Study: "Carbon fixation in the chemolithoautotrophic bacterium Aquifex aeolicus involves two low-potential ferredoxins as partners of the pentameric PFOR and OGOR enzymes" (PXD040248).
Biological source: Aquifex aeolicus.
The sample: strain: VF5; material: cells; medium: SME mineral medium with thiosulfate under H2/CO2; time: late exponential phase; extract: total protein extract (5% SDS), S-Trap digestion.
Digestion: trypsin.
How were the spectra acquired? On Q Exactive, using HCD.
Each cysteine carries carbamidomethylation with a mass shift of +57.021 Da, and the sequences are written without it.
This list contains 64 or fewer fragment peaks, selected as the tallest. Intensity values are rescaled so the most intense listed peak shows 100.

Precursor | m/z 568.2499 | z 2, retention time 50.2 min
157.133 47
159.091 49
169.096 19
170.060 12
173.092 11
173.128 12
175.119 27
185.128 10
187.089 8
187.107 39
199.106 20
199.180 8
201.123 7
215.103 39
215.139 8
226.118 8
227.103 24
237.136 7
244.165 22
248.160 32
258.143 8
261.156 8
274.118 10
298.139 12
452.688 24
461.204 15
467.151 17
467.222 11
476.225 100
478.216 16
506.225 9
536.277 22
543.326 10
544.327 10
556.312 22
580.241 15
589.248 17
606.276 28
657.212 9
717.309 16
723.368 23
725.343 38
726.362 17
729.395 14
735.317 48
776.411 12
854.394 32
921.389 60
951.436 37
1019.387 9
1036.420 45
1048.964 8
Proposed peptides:
#1 VDWEQDDTK [99%]
Mods: none
Molecular formula: C48H70N12O20
Precursor mass error: +2.0 ppm
Share of listed intensity explained: 39%
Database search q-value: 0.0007
Taxon: Aquifex aeolicus
Precursor neutral mass: 1134.485 Da
Fragment annotation:
mz,ion
159.091,W immonium
187.107,a2+
215.103,b2+
248.160,y2+
452.688,y7-NH3++
461.204,y7++
478.216,y4+
589.248,y5-NH3+
606.276,y5+
717.309,y6-H2O+
735.317,y6+
921.389,y7+
1019.387,y8-NH3+
1036.420,y8+